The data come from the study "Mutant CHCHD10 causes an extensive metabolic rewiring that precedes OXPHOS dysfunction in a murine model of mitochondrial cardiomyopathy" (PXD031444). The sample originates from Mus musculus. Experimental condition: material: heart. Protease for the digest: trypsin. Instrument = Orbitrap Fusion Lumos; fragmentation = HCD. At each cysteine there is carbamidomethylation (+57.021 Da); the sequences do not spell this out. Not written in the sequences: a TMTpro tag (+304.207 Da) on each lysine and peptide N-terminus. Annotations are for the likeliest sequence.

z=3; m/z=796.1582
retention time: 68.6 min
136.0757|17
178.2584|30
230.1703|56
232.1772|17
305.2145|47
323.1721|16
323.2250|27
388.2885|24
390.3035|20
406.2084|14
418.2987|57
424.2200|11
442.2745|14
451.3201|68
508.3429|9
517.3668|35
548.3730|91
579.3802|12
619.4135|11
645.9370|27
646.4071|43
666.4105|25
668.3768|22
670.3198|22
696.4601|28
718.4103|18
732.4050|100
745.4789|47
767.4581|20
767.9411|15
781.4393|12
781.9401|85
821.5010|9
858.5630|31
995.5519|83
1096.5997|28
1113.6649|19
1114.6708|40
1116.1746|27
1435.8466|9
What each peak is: 451.3201 -> y(1); 579.3802 -> y(2); 666.4105 -> y(3); 767.4581 -> y(4); 995.5519 -> y(6); 1096.5997 -> y(7); 821.5010 -> y(9)++; 418.2987 -> b(1); 517.3668 -> b(2); 646.4071 -> b(3); 745.4789 -> b(4); 858.5630 -> b(5); 645.9370 -> b(6)++; 696.4601 -> b(7)++; 390.3035 -> a(1); 305.2145 -> whole tag
Interpretation: LVEVIKTPMTSQK (confidence 99%)
Modified residues: only the fixed ones
Formula: C89[13C]21H191N19[15N]6O29S
Calculated monoisotopic mass: 2385.4487 Da
Precursor mass error: +1.7 ppm
Backbone bonds with an ion: 11 of 12
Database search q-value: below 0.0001
Species: Mus musculus
Stretches of unproven order: P8-M9